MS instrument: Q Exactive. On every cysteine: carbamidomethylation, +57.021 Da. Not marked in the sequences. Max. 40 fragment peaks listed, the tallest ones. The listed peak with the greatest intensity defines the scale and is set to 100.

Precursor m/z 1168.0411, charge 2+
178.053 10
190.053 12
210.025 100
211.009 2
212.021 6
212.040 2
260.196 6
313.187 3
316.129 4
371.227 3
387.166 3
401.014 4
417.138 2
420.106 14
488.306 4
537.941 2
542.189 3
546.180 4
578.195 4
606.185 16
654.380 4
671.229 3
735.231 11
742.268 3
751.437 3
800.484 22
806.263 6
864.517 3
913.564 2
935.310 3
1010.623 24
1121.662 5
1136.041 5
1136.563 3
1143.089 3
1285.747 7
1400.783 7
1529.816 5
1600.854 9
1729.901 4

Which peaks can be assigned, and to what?
190.05 -> b1, 260.20 -> y2, 313.19 -> int PSK, 316.13 -> int WE, 371.23 -> y3-H2O, 387.17 -> int WEA, 417.14 -> int DDW, 420.11 -> b3, 488.31 -> y4, 542.19 -> b4-CH4SO, 546.18 -> int DDWE, 578.20 -> a4, 606.19 -> b4, 654.38 -> int PSKVEL, 671.23 -> b5-CH4SO, 735.23 -> b5, 742.27 -> b6-CH4SO, 800.48 -> y7, 806.26 -> b6, 913.56 -> y8, 935.31 -> b7, 1010.62 -> y9, 1121.66 -> y10-NH3, 1136.04 -> parent-CH4SO(2+), 1285.75 -> y11, 1400.78 -> y12, 1529.82 -> y13, 1600.85 -> y14, 1729.90 -> y15

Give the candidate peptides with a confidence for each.
[Acetyl]-M[Oxidation]DDWEAEDFQPLPSKVELK
Certainty: very strong

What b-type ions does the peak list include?
b1, b3, b4, b5, b6 and b7.

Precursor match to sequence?
Against the calculated m/z of 1168.0436, the error is -2.1 ppm.

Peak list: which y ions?
y2, y4, y7, y8, y9, y11, y12, y13, y14 and y15.

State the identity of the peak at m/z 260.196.
Peak m/z 260.196 -> y2: the last 2 residues (LK), charge 1+.